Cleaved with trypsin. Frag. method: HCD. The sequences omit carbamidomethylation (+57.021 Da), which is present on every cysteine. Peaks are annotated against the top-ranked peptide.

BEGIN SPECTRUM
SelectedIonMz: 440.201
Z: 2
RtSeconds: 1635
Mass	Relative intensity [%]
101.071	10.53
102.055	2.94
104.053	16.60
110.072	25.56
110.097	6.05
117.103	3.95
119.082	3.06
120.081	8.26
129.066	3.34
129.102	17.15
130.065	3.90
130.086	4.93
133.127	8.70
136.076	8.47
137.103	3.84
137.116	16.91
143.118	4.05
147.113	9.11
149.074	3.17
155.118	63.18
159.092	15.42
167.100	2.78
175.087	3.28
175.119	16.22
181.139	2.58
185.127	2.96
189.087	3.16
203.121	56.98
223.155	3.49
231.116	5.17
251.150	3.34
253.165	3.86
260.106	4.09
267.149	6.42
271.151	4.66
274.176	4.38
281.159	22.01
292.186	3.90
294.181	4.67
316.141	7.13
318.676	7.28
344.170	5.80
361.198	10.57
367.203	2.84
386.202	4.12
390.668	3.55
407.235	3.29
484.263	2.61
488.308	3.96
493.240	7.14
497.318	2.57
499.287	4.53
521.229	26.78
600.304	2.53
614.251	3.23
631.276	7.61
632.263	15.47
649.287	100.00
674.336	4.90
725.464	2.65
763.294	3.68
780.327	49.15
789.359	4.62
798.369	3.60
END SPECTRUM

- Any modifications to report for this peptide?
  Nope.

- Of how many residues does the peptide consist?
  Residues: 6.

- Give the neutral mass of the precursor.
  878.387 Da, from (m/z − 1.00728) × 2.

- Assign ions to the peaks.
  y1 (175.119), y2 (361.198), y3 (521.229), y4 (649.287), y5 (780.327), y5²⁺ (390.668), b2 (231.116), y2-NH3 (344.170), y4-H2O (631.276), y4-NH3 (632.263), y5-NH3 (763.294), a2 (203.121), MQ internal (260.106), imm(Q) (101.071), imm(M) (104.053), imm(W) (159.092)

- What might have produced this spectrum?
  VMQCWR [99%]

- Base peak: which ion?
  The ion y4 gives the peak at m/z 649.287; it corresponds to the last 4 residues (QCWR), charge 1+.